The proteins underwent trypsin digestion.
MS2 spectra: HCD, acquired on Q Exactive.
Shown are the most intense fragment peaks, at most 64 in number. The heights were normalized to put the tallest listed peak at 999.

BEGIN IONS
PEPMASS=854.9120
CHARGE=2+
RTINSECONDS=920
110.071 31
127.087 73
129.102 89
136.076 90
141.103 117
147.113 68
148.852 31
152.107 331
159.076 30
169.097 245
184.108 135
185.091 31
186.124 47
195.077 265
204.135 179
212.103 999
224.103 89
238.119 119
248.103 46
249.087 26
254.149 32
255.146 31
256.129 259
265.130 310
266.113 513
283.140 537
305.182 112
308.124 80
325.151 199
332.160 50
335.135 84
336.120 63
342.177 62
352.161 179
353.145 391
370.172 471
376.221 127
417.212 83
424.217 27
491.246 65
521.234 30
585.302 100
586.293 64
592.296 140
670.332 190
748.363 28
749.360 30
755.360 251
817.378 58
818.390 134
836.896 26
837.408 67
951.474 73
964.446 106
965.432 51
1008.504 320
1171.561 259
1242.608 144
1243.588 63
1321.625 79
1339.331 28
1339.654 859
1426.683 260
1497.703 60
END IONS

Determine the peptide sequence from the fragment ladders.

Neutral precursor mass: 1707.809 Da, from m/z 854.9120 at charge 2+.

With water plus a proton (19.018) as the starting point, the y ladder from the C-terminus reads:
y1 147.113: +128.095 = K
y2 204.135: +57.022 = G
y3 305.182: +101.047 = T
y4 376.221: +71.039 = A
y5 491.246: +115.025 = D
y6 592.296: +101.050 = T
y7 755.360: +163.064 = Y
y 951.474: +196.114 = a gap that could be P + V
y 1008.504: +57.030 = G
y 1171.561: +163.057 = Y
y 1242.608: +71.047 = A
y 1339.654: +97.046 = P
y 1426.683: +87.029 = S
y 1497.703: +71.020 = A
Delta mass, final y ion to intact peptide (MH+): 211.11 = a gap that could be N + P

b ladder from the N-terminus, baseline proton = 1.007:
b2 212.103: +211.096 = a gap that could be N + P
b3 283.140: +71.037 = A
b4 370.172: +87.032 = S

These steps get as far as <211.096>ASPAYG<196.114>YTDATGK, leaving the gaps open.

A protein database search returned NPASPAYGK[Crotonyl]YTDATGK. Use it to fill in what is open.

211.096 Da is NP, whose residues add up to 211.096.
196.114 Da is K[Crotonyl], whose residues add up to 196.121.
Its calculated mass is 1707.810 Da, and the precursor gives 1707.809.

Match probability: 99%
Matched peaks: 129.102 y1-H2O | 136.076 Y immonium | 141.103 int PA-CO | 147.113 y1 | 159.076 int AS | 169.097 int PA | 184.108 a2 | 185.091 int SP | 186.124 y2-H2O | 195.077 b2-NH3 | 204.135 y2 | 212.103 b2 | 238.119 int PAS-H2O | 254.149 int GK[Crotonyl] | 255.146 a3 | 256.129 int PAS | 265.130 b3-H2O | 266.113 b3-NH3 | 283.140 b3 | 305.182 y3 | 332.160 int PAY | 342.177 a4 | 352.161 b4-H2O | 353.145 b4-NH3 | 370.172 b4 | 376.221 y4 | 417.212 int YGK[Crotonyl] | 424.217 int PASPA | 491.246 y5 | 521.234 b6-NH3 | 585.302 int PAYGK[Crotonyl] | 586.293 y10 2+ | 592.296 y6 | 670.332 y12 2+ | 748.363 int PAYGK[Crotonyl]Y | 749.360 y14 2+ | 755.360 y7 | 951.474 y8 | 1008.504 y9 | 1171.561 y10 | 1242.608 y11 | 1321.625 y12-H2O | 1339.654 y12 | 1426.683 y13 | 1497.703 y14